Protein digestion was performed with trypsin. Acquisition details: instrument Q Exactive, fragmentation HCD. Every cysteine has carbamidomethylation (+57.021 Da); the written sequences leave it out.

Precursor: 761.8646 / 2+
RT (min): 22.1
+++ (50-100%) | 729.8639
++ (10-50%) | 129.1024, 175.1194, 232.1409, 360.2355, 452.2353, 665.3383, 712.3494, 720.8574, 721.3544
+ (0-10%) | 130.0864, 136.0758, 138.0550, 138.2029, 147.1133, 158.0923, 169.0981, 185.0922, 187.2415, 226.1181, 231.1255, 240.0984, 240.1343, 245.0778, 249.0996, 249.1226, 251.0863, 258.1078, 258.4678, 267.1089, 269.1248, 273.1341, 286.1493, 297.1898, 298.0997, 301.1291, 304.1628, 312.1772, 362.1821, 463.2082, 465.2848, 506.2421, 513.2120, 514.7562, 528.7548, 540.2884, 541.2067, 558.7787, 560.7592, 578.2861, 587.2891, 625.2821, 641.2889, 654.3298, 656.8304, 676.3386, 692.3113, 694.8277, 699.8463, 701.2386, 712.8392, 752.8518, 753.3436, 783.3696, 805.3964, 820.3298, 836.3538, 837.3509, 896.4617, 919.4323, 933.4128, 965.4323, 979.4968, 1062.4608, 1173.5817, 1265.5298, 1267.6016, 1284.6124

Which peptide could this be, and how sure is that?
ERGHM(+15.99)LENHVER
Match probability: 99%

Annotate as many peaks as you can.
| m/z | ion |
|---|---|
| 158.0923 | y1-NH3 |
| 175.1194 | y1 |
| 269.1248 | b2-NH3 |
| 286.1493 | b2 |
| 304.1628 | y2 |
| 463.2082 | b4-NH3 |
| 540.2884 | y4 |
| 560.7592 | b9++ |
| 654.3298 | y5 |
| 729.8639 | prec-CH4SO++ |
| 752.8518 | prec-H2O++ |
| 753.3436 | prec-NH3++ |
| 783.3696 | y6 |
| 805.3964 | b7-CH4SO |
| 896.4617 | y7 |
| 919.4323 | b8-CH4SO |
| 965.4323 | b8-H2O |
| 979.4968 | y8-CH4SO |
| 1173.5817 | y10-CH4SO |
| 1284.6124 | b11-CH4SO |

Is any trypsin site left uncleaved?
Uncut after R2; total 1.

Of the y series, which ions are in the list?
y1, y2, y4, y5, y6 and y7.

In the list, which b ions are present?
b2 and b9.